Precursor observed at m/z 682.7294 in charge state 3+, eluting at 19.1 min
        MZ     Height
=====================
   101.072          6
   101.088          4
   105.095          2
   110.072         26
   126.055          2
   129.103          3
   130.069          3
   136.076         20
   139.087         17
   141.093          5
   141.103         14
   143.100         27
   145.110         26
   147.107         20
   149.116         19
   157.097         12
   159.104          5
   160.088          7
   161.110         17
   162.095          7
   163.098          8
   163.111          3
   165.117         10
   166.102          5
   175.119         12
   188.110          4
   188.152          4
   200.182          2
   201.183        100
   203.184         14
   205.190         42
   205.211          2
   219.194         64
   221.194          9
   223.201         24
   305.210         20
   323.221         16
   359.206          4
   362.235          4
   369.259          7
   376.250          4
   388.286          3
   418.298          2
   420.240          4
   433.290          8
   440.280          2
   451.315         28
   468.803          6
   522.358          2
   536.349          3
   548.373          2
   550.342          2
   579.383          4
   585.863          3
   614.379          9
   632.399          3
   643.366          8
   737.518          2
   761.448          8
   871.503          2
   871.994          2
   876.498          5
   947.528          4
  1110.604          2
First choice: [+304.2054]-K[+304.2054]QAYADFYK[+304.2054]
Confidence in the match: 0.90
Other candidates: none
Calculated monoisotopic mass: 2045.1714 Da; Precursor error: -2.5 ppm; Share of listed intensity explained: 18%; Backbone bonds with an ion: 8 of 8; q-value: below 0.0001; Precursor neutral mass: 2045.166 Da
Identified fragments: y1 = 451.32, y2 = 614.38, y3 = 761.45, y5 = 947.53, b1 = 737.52, b1²⁺ = 369.26, b2²⁺ = 433.29, b3²⁺ = 468.80, b4²⁺ = 550.34, b5²⁺ = 585.86, b6²⁺ = 643.37, imm(Q) = 101.07, imm(Y) = 136.08, tag ion = 305.21

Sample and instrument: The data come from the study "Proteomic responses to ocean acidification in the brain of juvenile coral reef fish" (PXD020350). Species: Acanthochromis polyacanthus. Conditions of this sample: material: whole brain; time: juvenile, 5 weeks old; extract: protein, tryptic peptides, SCX fractionated; mixed channels: control and elevated CO2 (short-term, long-term, inter-generational) for sensitive and tolerant parental phenotypes. The digest was prepared with trypsin. The mass spectrometer used for acquisition was Q Exactive HF.